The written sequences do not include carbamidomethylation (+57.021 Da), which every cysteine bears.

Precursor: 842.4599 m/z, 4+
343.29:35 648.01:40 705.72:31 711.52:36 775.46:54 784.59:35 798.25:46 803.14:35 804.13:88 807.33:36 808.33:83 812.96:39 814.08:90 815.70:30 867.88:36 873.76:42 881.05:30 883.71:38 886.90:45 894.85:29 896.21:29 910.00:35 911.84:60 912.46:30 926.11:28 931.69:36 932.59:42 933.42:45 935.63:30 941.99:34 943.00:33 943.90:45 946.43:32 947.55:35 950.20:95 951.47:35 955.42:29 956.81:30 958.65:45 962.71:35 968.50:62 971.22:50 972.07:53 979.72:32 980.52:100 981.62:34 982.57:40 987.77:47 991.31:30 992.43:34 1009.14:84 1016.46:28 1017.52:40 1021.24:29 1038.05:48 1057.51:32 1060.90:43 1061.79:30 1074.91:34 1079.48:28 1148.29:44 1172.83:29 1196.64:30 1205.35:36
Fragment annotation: 980.52 y18++, 1009.14 y27+++, 343.29 b3, 912.46 b8, 784.59 b13++, 1074.91 b19++, 1148.29 b20++
Proposed peptides:
#1 DNLLDKVNRLIICGGM[+15.9949]AFTFLKVLNGMKIG 0.45
#2 DNLLDKVNRLIICGGMAFTFLKVLNGM[+15.9949]KIG 0.45
From protein: Phosphoglycerate kinase (pgk1, O60101) | Residues: 222-251

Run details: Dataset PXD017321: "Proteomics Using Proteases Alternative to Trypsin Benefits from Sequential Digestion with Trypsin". The sample was taken from Schizosaccharomyces pombe OY26. Recorded with CID fragmentation (instrument: LTQ Orbitrap Elite). Fragments were measured at unit resolution, so match them within 0.5 m/z.